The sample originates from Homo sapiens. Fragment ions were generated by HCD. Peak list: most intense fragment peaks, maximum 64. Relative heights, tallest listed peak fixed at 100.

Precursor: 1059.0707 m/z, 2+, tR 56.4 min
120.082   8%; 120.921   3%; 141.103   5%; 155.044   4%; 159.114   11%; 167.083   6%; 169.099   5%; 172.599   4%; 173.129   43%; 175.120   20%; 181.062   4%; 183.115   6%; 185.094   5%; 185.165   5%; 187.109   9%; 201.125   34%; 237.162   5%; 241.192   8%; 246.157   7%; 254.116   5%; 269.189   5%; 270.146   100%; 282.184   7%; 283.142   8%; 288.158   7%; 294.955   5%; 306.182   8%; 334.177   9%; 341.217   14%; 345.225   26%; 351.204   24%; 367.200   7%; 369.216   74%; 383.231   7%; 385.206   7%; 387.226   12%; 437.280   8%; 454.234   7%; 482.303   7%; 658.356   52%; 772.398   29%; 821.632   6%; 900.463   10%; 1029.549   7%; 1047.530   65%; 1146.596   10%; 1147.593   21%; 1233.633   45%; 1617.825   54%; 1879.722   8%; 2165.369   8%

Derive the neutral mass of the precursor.
By the relation M = (m/z − 1.00728) × 2, M is 2116.127 Da.

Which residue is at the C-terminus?
Arginine [R].

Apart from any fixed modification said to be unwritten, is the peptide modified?
The answer is no.

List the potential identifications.
1) SLSVLPSSLSVFQNPTDVAR, 0.99

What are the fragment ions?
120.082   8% imm(F); 120.921   3% n/a; 141.103   5% n/a; 155.044   4% n/a; 159.114   11% int SV-CO; 167.083   6% int PS-H2O; 169.099   5% int SV-H2O; 172.599   4% n/a; 173.129   43% a2+; 175.120   20% y1+; 181.062   4% n/a; 183.115   6% b2-H2O+; 185.094   5% int PS; 185.165   5% n/a; 187.109   9% int SV; 201.125   34% b2+; 237.162   5% n/a; 241.192   8% n/a; 246.157   7% y2+; 254.116   5% n/a; 269.189   5% n/a; 270.146   100% b3-H2O+; 282.184   7% n/a; 283.142   8% n/a; 288.158   7% b3+; 294.955   5% n/a; 306.182   8% n/a; 334.177   9% int SVF; 341.217   14% n/a; 345.225   26% y3+; 351.204   24% n/a; 367.200   7% n/a; 369.216   74% b4-H2O+; 383.231   7% n/a; 385.206   7% n/a; 387.226   12% b4+; 437.280   8% n/a; 454.234   7% n/a; 482.303   7% b5-H2O+; 658.356   52% y6+; 772.398   29% y7+; 821.632   6% n/a; 900.463   10% y8+; 1029.549   7% n/a; 1047.530   65% y9+; 1146.596   10% y10+; 1147.593   21% n/a; 1233.633   45% y11+; 1617.825   54% y15+; 1879.722   8% n/a; 2165.369   8% n/a

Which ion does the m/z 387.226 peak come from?
The peak at m/z 387.226 is b4+: the first 4 residues (SLSV), charge 1+.